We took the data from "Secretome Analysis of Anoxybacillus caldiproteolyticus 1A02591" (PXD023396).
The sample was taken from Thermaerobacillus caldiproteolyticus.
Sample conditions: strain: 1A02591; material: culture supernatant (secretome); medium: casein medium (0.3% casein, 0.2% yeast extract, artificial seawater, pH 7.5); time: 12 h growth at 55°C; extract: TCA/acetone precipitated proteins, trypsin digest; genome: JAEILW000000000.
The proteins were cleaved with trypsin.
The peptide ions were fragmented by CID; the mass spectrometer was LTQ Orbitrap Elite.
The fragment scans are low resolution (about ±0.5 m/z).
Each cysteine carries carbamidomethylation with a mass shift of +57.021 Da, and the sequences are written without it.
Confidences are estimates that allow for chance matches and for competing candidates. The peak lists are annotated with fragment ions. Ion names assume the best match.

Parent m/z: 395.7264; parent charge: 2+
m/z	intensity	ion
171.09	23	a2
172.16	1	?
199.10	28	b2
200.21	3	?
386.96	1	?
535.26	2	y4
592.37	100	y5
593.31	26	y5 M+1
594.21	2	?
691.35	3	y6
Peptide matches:
1. VVGYQPK (confidence 99%)
Precursor error: -0.3 ppm | Share of listed intensity explained: 96% | Backbone bonds with an ion: 3 of 6 | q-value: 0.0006 | Source protein: Thioredoxin (HNR31_000484, A0A7V9Z462) | Organism: Thermaerobacillus caldiproteolyticus | Neutral mass: 789.438 Da